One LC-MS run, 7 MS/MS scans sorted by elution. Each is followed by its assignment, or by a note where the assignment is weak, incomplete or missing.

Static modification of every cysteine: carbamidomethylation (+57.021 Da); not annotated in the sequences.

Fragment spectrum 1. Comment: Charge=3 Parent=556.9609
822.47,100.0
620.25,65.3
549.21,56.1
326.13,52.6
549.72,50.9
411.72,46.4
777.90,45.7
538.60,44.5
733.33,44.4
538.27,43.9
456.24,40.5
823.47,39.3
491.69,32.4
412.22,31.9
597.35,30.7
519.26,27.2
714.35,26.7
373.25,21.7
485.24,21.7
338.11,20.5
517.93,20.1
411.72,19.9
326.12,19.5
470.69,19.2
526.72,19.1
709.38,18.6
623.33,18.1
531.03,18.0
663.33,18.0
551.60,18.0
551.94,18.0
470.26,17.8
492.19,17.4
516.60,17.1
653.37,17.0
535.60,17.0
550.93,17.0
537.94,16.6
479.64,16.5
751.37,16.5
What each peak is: 326.13 b_2-H2O; 373.25 y_3; 411.72 y_7++; 597.35 y_5; 620.25 b_4; 663.33 y_11++; 714.35 y_12++; 733.33 b_5; 822.47 y_7; 823.47 y_7 isotope
Putative IDs:
1. K(gg)TM(ox)ELNPQHSIIK (0.99)
Precursor mass error: -3.4 ppm
Cleavages seen: 7 of 12
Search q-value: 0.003

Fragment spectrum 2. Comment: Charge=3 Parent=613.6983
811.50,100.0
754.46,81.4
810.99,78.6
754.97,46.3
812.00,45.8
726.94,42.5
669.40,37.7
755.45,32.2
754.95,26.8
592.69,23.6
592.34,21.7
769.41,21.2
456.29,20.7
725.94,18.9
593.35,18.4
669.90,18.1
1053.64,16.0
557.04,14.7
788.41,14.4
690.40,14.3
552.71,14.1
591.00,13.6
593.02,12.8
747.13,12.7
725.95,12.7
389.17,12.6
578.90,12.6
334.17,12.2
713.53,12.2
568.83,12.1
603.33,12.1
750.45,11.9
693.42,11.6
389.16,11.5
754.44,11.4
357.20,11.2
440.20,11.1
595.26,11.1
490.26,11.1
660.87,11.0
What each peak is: 357.20 y_6++; 389.17 b_4; 456.29 y_4; 669.40 y_13++; 713.53 y_6; 725.94 y_14++; 754.46 y_15++; 811.50 y_16++
Putative IDs:
1. AM(ox)IGLIAGGGRIEKPVLK (0.90)
Precursor mass error: -4.4 ppm
Cleavages seen: 6 of 17
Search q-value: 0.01

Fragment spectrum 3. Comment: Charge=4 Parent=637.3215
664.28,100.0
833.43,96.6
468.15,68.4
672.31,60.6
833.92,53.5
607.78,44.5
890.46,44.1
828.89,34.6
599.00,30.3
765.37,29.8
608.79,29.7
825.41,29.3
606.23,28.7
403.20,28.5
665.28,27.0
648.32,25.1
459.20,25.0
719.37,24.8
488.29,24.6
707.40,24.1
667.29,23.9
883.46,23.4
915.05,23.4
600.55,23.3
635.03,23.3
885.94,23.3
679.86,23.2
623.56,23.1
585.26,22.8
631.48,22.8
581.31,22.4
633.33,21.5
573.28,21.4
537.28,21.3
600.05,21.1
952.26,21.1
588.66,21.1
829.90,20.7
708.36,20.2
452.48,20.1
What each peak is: 468.15 b_4; 488.29 y_5; 607.78 y_12++; 648.32 y_6; 664.28 b_6; 665.28 b_6 isotope; 667.29 b_12++; 672.31 y_13++; 765.37 y_15++; 828.89 y_16++; 885.94 y_17++; 890.46 b_8
Putative IDs:
1. DTHNPVIIQVSQGGAAFYCGKGVK (0.90)
Precursor mass error: -7.0 ppm
Cleavages seen: 9 of 23
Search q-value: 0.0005

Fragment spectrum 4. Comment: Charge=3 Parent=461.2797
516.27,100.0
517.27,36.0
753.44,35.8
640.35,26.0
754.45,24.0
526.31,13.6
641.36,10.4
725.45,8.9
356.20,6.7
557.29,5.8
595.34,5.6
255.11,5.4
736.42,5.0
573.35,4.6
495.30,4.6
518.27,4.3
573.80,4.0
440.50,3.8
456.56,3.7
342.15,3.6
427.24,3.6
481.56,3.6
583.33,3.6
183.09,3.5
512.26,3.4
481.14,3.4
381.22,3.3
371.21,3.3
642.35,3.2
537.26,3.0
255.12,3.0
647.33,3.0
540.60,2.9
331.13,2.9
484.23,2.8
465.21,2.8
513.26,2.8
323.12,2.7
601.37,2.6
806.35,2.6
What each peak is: 255.11 y_2-NH3; 356.20 b_2; 427.24 b_3; 516.27 y_4; 517.27 y_4 isotope; 526.31 b_4; 640.35 b_5; 641.36 b_5 isotope; 725.45 y_6-NH3 or a_6; 736.42 b_6-NH3; 753.44 b_6
Putative IDs:
1. K(gg)LAVNLIPFPR (0.99)
Precursor mass error: -5.0 ppm
Cleavages seen: 6 of 10
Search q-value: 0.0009

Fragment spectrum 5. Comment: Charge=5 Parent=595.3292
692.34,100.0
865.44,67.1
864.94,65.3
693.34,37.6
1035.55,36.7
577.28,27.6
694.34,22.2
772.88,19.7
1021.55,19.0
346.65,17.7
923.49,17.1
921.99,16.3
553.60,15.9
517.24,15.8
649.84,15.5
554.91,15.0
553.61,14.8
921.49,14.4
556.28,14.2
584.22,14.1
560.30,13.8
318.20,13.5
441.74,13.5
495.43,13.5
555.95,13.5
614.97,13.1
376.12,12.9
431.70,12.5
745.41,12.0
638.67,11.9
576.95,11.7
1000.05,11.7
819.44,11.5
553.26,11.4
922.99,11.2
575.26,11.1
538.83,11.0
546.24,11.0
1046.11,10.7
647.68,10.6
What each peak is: 346.65 y_6++; 553.60 b_14+++; 577.28 y_5-H2O or b_15+++; 584.22 b_5-NH3; 614.97 b_16+++; 692.34 y_6; 693.34 y_6 isotope; 772.88 b_13++; 865.44 b_15++; 921.99 b_16++; 1035.55 b_19++
Putative IDs:
1. MRIAEVYHGRLAM(ox)LAIVGALVPDYLGK (0.50)
2. M(ox)RIAEVYHGRLAMLAIVGALVPDYLGK (0.35)

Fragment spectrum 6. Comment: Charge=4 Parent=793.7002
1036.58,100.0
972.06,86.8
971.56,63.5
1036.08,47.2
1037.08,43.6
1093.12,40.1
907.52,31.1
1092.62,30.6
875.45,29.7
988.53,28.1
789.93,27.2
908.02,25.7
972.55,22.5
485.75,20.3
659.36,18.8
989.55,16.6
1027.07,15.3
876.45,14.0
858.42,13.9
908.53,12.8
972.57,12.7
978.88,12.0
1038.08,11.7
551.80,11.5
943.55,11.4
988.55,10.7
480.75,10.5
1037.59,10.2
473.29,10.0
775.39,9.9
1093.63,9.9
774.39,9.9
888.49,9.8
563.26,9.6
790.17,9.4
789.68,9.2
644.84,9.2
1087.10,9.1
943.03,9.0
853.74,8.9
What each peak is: 473.29 y_4; 659.36 y_6; 774.39 y_7; 858.42 b_8-NH3; 875.45 b_8; 876.45 b_8 isotope; 907.52 y_17++; 943.55 y_18++; 972.06 y_19++; 988.53 b_9; 1036.58 y_20++; 1087.10 b_21++; 1093.12 y_21++
Putative IDs:
1. QIAKDYGVLIEGAGVALRGLFIIDGEGKLR (0.90)
Precursor mass error: -3.1 ppm
Cleavages seen: 10 of 29
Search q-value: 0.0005

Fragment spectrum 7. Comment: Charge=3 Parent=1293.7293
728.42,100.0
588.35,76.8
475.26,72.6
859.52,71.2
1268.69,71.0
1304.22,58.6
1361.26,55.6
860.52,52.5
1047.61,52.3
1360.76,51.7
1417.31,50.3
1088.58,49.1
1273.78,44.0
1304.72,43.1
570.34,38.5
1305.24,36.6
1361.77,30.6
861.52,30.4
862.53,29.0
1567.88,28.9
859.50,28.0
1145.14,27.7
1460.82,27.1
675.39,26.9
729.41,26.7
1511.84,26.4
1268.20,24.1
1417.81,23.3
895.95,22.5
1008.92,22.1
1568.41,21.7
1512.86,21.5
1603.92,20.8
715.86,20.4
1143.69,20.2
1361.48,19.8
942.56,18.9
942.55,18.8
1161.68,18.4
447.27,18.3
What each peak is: 447.27 a_4; 475.26 b_4; 570.34 b_5-H2O; 588.35 b_5; 675.39 b_6; 715.86 y_12++; 728.42 b_7-H2O; 729.41 b_7-H2O isotope; 859.52 b_8; 895.95 y_15++; 942.56 b_9-H2O; 1047.61 b_10; 1268.20 y_22++; 1273.78 b_12 or b_24++; 1511.84 y_13-H2O; 1512.86 y_13-H2O isotope
Putative IDs:
1. TLFLISAITSLLAFTLSLIAIFVPWSWKDTAVGQR (0.90)
Precursor mass error: -2.3 ppm
Cleavages seen: 8 of 34
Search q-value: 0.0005

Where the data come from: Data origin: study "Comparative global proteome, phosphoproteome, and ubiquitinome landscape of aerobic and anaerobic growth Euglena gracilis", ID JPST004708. Sample: Euglena gracilis. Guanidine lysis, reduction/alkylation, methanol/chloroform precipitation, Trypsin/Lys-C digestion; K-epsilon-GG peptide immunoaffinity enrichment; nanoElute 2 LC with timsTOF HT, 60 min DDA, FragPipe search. Sample details: strain: NIES-48; material: cells; treatment: anaerobic (sealed, dark, no shaking, 2 days); medium: nitrogen-free modified Cramer-Myers medium pH 3.5; extract: K-epsilon-GG ubiquitin remnant peptide enrichment; method: timsTOF HT, 60 min gradient, DDA. Enzyme: trypsin. Fragments were measured at unit resolution, so match them within 0.5 m/z.